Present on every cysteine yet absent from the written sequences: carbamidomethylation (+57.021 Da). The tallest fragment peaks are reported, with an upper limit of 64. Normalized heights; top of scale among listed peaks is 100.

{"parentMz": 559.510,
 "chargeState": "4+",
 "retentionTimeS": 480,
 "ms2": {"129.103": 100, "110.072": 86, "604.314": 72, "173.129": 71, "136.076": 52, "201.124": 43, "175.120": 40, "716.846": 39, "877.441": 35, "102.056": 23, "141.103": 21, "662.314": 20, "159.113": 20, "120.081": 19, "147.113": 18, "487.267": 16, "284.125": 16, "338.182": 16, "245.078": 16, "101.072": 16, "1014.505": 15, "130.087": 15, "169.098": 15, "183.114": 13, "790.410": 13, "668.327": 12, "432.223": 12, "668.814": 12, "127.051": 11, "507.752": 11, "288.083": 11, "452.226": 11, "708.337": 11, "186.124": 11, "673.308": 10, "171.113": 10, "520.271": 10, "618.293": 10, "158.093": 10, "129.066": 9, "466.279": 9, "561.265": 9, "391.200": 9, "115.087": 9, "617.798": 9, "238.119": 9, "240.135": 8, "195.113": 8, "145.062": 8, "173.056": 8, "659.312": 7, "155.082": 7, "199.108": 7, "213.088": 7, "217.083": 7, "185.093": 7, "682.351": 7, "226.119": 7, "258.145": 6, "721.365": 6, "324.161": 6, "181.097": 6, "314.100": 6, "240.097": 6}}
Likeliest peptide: TVGDDESVPTGYHSKTEGAER (confidence 99%)
Chemical formula: C92H143N27O38
Explained intensity: 56%
Protein match: X-linked retinitis pigmentosa GTPase regulator (RPGR, Q92834)
Peak labels: 110.072 imm(H), 173.129 a2, 136.076 imm(Y), 201.124 b2, 175.120 y1, 716.846 y13^2, 877.441 y8, 102.056 imm(E), 662.314 y6, 245.078 internal-DE, 101.072 internal-GA-CO, 1014.505 y9, 183.114 b2-H2O, 790.410 y7, 668.327 y12^2, 432.223 y4, 507.752 y9^2, 288.083 internal-GDD, 708.337 y13-NH3^2, 171.113 internal-PT-CO, 158.093 y1-NH3, 129.066 internal-GA, 561.265 y5, 617.798 y11^2, 240.135 b3-H2O, 145.062 internal-GD-CO, 173.056 internal-GD, 659.312 y12-H2O^2, 199.108 internal-PT, 217.083 internal-ES, 258.145 b3, 181.097 internal-PT-H2O

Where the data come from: The origin of the sample is Homo sapiens. Sample details: strain: HUVEC (primary human umbilical vein endothelial cells); material: endothelial cells; treatment: interleukin 1-beta; extract: cytoplasmic fraction; method: Q Exactive, data-dependent acquisition, label-free. Proteolysis was carried out with trypsin. These are HCD spectra.